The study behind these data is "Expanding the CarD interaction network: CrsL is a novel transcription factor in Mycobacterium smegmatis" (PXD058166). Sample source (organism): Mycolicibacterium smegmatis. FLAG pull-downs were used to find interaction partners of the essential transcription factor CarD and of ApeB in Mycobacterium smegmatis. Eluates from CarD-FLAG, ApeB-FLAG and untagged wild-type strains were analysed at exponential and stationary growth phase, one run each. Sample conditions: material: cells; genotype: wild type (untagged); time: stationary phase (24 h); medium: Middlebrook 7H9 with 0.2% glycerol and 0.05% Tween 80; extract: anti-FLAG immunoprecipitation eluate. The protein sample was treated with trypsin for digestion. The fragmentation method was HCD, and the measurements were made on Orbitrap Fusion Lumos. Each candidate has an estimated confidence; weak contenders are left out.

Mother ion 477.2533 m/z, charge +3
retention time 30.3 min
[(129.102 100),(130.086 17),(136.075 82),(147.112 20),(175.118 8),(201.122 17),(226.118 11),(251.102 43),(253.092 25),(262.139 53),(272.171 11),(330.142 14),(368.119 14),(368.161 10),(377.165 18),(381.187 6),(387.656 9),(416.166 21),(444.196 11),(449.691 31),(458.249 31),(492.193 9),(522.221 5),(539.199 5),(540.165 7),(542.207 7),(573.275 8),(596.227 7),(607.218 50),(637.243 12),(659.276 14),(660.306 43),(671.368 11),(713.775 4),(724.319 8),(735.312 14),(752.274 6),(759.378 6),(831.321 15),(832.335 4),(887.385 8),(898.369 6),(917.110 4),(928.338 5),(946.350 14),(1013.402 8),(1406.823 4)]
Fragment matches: 175.12 y1, 272.17 y2, 458.25 y3, 573.28 y4, 660.31 y5, 671.37 b6, 759.38 y6
Top candidate: LKVNDTVSDWPR
Confidence: very likely
Formula: C63H100N18O20
Precursor mass error: +1.4 ppm
Explained intensity: 14%
Neutral mass: 1428.738 Da